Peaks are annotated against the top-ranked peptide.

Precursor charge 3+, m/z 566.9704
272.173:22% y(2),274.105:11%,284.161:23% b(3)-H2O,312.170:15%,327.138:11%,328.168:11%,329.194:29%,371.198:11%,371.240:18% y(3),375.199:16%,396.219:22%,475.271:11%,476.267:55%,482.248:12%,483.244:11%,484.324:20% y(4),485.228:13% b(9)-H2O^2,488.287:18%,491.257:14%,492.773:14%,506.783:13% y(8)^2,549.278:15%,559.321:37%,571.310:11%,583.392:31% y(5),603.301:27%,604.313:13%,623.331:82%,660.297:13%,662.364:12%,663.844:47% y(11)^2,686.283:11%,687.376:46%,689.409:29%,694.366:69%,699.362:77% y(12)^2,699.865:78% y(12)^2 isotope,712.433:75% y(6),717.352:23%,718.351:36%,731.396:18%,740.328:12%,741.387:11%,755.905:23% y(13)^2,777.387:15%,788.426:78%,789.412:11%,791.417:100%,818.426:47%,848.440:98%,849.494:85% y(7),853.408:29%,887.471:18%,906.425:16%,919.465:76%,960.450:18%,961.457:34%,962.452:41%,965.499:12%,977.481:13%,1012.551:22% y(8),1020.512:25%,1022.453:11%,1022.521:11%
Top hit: STLAGEQYHEVLVPR [very high, 99%]
PTMs: none
Elemental formula: C75H119N21O24
Calculated mass: 1697.8737 Da
Precursor error: +9.2 ppm
Explained intensity: 28%
Cleavages seen: 10 of 14
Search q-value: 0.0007
Taxon: Homo sapiens
Neutral mass: 1697.889 Da

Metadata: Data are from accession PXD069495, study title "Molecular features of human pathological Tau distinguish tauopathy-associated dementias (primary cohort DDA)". Origin (species): Homo sapiens. Sample details: material: cerebral cortex; clinical group: chronic traumatic encephalopathy; extract: sarkosyl-insoluble fraction. The peptides result from digestion with trypsin. MS used: timsTOF Pro.